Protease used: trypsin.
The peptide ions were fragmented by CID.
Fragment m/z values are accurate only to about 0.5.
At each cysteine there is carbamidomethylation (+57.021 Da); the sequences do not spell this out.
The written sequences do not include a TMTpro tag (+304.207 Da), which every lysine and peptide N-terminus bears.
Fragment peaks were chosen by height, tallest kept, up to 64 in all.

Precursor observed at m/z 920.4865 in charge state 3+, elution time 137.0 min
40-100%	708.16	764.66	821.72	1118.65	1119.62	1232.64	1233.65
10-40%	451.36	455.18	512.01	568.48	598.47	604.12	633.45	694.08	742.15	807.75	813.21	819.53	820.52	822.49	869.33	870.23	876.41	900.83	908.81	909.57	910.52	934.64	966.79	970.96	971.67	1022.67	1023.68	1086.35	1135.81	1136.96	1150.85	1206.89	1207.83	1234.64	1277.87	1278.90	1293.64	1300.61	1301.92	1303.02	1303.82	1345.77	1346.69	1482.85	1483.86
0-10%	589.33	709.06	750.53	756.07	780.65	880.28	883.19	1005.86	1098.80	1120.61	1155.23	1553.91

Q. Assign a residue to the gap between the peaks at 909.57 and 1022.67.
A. A gap of 113.10 fits leucine or isoleucine (L/I), residue mass 113.08.

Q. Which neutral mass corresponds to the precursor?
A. 2758.438 Da, which is the difference m/z − 1.00728 multiplied by 3.

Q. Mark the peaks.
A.
- 589.33: y4
- 633.45: b3
- 708.16: b10++
- 742.15: y12++
- 764.66: b11++
- 780.65: b4
- 819.53: y6
- 820.52: y6 isotope
- 821.72: b12++
- 909.57: b5
- 910.52: b5 isotope
- 934.64: y7
- 1022.67: b6
- 1023.68: b6 isotope
- 1086.35: b17++
- 1118.65: y9
- 1119.62: y9 isotope
- 1135.81: b7
- 1150.85: b18++
- 1206.89: b8
- 1207.83: b8 isotope
- 1232.64: y10
- 1233.65: y10 isotope
- 1277.87: b9
- 1278.90: b9 isotope
- 1345.77: y11
- 1482.85: y12
- 1483.86: y12 isotope
- 1553.91: y13

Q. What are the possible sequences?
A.
- SLQFELIAAHLNPSDTEEWVR, 0.99

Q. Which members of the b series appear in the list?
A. b3, b4, b5, b6, b7, b8, b9, b10, b11, b12, b17 and b18.

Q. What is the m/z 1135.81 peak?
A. You are looking at b7 at m/z 1135.81, which corresponds to the first 7 residues (SLQFELI), charge 1+.

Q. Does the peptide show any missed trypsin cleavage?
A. Zero missed sites.

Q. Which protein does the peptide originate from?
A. General transcription factor 3C polypeptide 3 (GTF3C3, Q9Y5Q9), residues 202 to 222.